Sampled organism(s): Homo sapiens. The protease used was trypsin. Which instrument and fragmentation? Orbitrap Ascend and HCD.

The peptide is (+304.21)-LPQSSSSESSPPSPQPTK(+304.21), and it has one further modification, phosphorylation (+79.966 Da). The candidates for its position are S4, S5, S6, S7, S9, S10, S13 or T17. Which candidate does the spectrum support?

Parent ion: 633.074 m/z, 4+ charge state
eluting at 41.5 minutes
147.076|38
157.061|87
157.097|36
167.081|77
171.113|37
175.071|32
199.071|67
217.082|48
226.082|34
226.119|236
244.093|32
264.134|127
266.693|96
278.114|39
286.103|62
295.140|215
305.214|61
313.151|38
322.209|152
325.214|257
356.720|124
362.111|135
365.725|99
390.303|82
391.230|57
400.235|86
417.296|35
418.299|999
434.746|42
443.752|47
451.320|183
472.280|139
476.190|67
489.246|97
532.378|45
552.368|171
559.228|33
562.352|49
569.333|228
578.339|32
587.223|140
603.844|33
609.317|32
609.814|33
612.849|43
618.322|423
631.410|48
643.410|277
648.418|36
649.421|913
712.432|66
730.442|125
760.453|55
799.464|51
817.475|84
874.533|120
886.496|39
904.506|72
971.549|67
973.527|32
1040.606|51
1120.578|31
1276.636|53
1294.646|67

Position of the modification: S13. Written out: (+304.21)-LPQSSSSESSPPS(+79.97)PQPTK(+304.21). The evidence from y8++ at 618.322 and b10+ at 1294.646 fits S13 and not S10. Supporting ion data: y8++ at 618.322 and b10+ at 1294.646. Fit: S13, not S9. Judged by y3++ at 325.214, y2+ at 552.368 and y3+ at 649.421, the fit is to S13 and not to T17.

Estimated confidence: secure, 99%
Interpreted peaks: 147.076 SS-CO internal, 157.061 SS-H2O internal, 175.071 SS internal, 199.071 SE-H2O internal, 217.082 SE internal, 226.119 PQ internal, 295.140 PQS-H2O internal, 305.214 intact tag, 313.151 PQS internal, 325.214 y3++, 362.111 PPS(+79.97) internal, 390.303 a1+, 418.299 b1+, 451.320 y1+, 472.280 y6-H3PO4++, 552.368 y2+, 569.333 y8-H3PO4++, 587.223 PPS(+79.97)PQ internal, 609.317 y8-H2O++, 609.814 y8-NH3++, 612.849 y9-H3PO4++, 618.322 y8++, 631.410 y3-H2O+, 643.410 b3+, 649.421 y3+, 712.432 b4-H2O+, 730.442 b4+, 760.453 y4-NH3+, 799.464 b5-H2O+, 817.475 b5+, 874.533 y5+, 886.496 b6-H2O+, 904.506 b6+, 973.527 b7-H2O+, 1040.606 y7-H3PO4+, 1120.578 b8+, 1276.636 b10-H2O+, 1294.646 b10+